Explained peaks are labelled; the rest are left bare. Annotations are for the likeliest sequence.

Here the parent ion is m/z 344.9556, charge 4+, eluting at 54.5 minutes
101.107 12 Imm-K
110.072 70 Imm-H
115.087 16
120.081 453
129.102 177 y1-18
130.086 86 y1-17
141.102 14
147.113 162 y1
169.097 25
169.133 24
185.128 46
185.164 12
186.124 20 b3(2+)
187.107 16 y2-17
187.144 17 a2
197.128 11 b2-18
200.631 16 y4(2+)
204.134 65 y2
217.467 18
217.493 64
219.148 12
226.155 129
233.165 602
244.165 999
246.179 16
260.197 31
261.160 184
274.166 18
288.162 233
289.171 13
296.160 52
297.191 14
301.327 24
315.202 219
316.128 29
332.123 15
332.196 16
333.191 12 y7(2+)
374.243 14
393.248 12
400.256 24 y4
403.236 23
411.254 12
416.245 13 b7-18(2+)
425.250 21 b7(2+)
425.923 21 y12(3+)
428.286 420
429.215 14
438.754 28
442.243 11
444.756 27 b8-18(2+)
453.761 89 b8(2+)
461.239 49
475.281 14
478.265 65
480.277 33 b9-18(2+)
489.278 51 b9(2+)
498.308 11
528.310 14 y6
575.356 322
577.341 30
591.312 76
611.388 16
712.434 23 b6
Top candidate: TLRDLIHGAPVGK
Confidence: good, 90%
PTMs: none; Formula: C61H105N19O17; Theoretical neutral mass: 1375.7936 Da; Error: -0.2 ppm; Bond coverage: 8 of 12; Source protein: Structural maintenance of chromosomes protein 1A (Smc1a, Q9CU62); Location: 60-72; Organism: Mus musculus; Measured neutral mass: 1375.793 Da; Order not fixed by the main ion series: L2-R3, D4-I6, P10-V11

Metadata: The sample was obtained from Mus musculus. For digestion, trypsin was used. Instrument = Q Exactive HF; fragmentation = HCD.